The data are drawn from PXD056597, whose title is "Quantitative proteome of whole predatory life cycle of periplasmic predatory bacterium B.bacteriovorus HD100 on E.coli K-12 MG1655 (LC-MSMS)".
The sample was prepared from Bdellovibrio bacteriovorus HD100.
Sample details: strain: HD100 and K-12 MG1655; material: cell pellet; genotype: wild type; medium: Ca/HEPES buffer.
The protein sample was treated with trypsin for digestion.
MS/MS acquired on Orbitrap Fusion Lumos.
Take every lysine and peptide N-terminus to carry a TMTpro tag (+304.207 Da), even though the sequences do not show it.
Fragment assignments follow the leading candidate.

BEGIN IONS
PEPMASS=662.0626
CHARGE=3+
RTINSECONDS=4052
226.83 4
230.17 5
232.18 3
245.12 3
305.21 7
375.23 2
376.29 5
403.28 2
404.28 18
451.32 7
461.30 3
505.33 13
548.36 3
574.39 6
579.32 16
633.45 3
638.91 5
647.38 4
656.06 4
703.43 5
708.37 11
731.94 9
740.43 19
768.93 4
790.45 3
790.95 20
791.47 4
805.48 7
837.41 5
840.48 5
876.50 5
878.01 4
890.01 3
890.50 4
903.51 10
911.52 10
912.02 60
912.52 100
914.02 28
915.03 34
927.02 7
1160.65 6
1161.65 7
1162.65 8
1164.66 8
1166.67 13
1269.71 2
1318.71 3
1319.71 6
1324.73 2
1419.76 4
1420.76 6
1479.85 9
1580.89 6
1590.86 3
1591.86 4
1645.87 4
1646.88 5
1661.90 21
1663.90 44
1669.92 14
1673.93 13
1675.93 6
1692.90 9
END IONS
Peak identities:
- y3, 375.23
- y5, 579.32
- y6, 708.37
- y7, 837.41
- y8, 1269.71
- y10, 1479.85
- y10^2, 740.43
- y11, 1580.89
- y11^2, 790.95
- b1, 404.28
- b2, 505.33
- b5^2, 574.39
- b6^2, 638.91
- b7^2, 703.43
- b8^2, 731.94
- b9^2, 805.48
- y2-NH3, 245.12
- a1, 376.29
- precursor-H2O^3, 656.06
- intact tag, 305.21
Proposed peptide: VTPLKEEGFLSR
Probability correct: 0.99
Modified residues: only the fixed ones; Chemical formula: C78[13C]14H152N18[15N]4O25; Calculated monoisotopic mass: 1983.1650 Da; Bond coverage: 8 of 11; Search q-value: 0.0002; Protein: VWFA domain-containing protein (Bd0625, Q6MQ58); Residues: 403-414; Protein's organism: Bdellovibrio bacteriovorus; Order taken from the database: P3-L4, L10-R12